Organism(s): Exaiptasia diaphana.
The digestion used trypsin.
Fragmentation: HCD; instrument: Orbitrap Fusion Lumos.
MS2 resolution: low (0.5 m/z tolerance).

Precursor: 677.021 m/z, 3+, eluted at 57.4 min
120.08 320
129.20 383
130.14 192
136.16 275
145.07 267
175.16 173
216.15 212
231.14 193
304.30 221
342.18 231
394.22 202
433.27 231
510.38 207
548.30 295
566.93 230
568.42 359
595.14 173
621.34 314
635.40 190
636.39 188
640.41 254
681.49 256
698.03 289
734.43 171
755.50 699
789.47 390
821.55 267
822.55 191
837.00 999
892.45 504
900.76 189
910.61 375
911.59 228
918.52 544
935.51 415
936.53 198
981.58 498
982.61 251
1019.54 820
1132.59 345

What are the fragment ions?
y4^2 231.14 | y5 +C(cam) 621.34 | y6 +I 734.43 | y7 +S 821.55 | y8 +N 935.51 | b5 568.42 | b6 +L 681.49 | b8 +ND 910.61 | b9 +A 981.58 | b10^2 +L 548.30 | b8 M+1 911.59 | y8 M+1 936.53 | b9 M+1 982.61

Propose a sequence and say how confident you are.
VRVNVLNDALNSIC(cam)NAEK
How sure: almost certain, 99%

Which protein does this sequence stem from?
Uncharacterized protein (A0A913XZU8), residues 2 to 19.

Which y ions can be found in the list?
y4, y5, y6, y7 and y8.

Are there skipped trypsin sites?
Yes, 1; the enzyme did not cut after R2.

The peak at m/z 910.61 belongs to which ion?
The signal at m/z 910.61 corresponds to b8, namely the first 8 residues (VRVNVLND), charge 1+.